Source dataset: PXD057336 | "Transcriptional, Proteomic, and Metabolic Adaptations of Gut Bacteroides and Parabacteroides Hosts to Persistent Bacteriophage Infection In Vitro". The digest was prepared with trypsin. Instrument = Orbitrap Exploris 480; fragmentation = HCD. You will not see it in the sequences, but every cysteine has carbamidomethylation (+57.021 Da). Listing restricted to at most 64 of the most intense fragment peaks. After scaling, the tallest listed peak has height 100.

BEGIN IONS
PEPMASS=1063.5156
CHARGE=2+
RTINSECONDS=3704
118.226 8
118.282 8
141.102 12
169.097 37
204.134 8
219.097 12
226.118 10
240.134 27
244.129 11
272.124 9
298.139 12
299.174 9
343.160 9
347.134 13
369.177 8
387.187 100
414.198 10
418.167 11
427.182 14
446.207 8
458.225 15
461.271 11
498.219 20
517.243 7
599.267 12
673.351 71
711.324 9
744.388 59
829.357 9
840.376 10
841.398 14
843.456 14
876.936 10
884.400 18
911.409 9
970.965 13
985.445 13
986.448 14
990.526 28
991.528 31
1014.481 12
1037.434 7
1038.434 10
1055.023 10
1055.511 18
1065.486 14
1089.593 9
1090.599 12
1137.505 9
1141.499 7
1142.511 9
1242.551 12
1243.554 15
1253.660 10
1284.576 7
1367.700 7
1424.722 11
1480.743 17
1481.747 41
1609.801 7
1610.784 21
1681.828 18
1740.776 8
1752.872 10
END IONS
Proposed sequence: VSGMAAEGGNYVFVAPDKEGK [99%]
Formula: C93H144N24O31S
Monoisotopic mass: 2125.0150 Da
Mass error: +0.8 ppm
Share of listed intensity explained: 34%
Cleavages seen: 11 of 20
Stretches of unproven order: V1-G3, M4-A5, G8-Y11, P16-D17, K18-E19, G20-K21
Assignments:
169.097 → b2-18
204.134 → y2
226.118 → b3-18
244.129 → b3
272.124 → int AAE
446.207 → b5
461.271 → y4
517.243 → b6
673.351 → y6
744.388 → y7
843.456 → y8
990.526 → y9
991.528 → y9 M+1
1037.434 → b11
1089.593 → y10
1090.599 → y10 M+1
1480.743 → y14
Likely interfering peptide: AAAEAPAEEATETPAEEAPAAE (2+, m/z 1063.46): y2 219.097, b4 343.160, y4 387.187, b5 414.198, y5 458.225, b9 840.376, y9 884.400, b10 911.409, y10 985.445, b12 1141.499, b13 1242.551